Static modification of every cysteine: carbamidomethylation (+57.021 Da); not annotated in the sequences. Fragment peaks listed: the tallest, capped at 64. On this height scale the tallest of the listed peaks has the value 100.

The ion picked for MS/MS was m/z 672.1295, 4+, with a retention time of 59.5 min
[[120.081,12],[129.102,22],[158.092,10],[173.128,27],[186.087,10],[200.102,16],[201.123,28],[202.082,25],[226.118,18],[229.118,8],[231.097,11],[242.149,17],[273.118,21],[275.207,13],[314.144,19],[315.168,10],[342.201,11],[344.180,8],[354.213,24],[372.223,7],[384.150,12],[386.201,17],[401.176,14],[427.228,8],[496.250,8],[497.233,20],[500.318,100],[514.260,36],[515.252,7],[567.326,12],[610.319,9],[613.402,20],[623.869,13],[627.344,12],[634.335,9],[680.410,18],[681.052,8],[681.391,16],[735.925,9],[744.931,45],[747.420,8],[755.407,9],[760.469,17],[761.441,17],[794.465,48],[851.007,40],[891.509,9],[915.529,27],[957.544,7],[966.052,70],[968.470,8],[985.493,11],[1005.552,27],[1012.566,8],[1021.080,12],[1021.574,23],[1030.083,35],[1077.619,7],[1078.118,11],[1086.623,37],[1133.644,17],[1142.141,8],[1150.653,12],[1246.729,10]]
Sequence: ISNAQLQTELVEILKNMFLPQKK
Est. probability: 99%
Matched intensity: 92% | Source protein: Cullin-5 (CUL5, Q93034) | Stretches of unproven order: I1-S2, P20-Q21
What each peak is:
[[120.081,12] "immonium F",[129.102,22] "y1-H2O",[158.092,10] "int(NA-CO)",[173.128,27] "a2",[186.087,10] "int(NA)",[200.102,16] "int(AQ)",[201.123,28] "b2",[202.082,25] "int(SN)",[226.118,18] "int(PQ)",[229.118,8] "int(VE)",[231.097,11] "int(TE)",[242.149,17] "y4-NH3^2+",[273.118,21] "int(SNA)",[275.207,13] "y2",[314.144,19] "int(NAQ)",[315.168,10] "b3",[342.201,11] "int(ELV)",[344.180,8] "int(TEL)",[354.213,24] "int(PQK)",[372.223,7] "y6-NH3^2+",[384.150,12] "?",[386.201,17] "b4",[401.176,14] "int(SNAQ)",[427.228,8] "int(NAQL)",[496.250,8] "b5-H2O",[497.233,20] "b5-NH3",[500.318,100] "y4",[514.260,36] "b5",[515.252,7] "?",[567.326,12] "y9^2+",[610.319,9] "b6-NH3",[613.402,20] "y5",[623.869,13] "y10^2+",[627.344,12] "b6",[634.335,9] "?",[680.410,18] "y11^2+",[681.052,8] "?",[681.391,16] "?",[735.925,9] "y12-H2O^2+",[744.931,45] "y12^2+",[747.420,8] "?",[755.407,9] "b7",[760.469,17] "y6",[761.441,17] "?",[794.465,48] "y13^2+",[851.007,40] "y14^2+",[891.509,9] "y7",[915.529,27] "y15^2+",[957.544,7] "y16-NH3^2+",[966.052,70] "y16^2+",[968.470,8] "b9-NH3",[985.493,11] "b9",[1005.552,27] "y8",[1012.566,8] "?",[1021.080,12] "y17-H2O^2+",[1021.574,23] "y17-NH3^2+",[1030.083,35] "y17^2+",[1077.619,7] "y18-H2O^2+",[1078.118,11] "y18-NH3^2+",[1086.623,37] "y18^2+",[1133.644,17] "y9",[1142.141,8] "?",[1150.653,12] "y19^2+",[1246.729,10] "y10"]

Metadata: Sample species: Homo sapiens. Enzyme used for proteolysis: trypsin. Fragmentation type: HCD.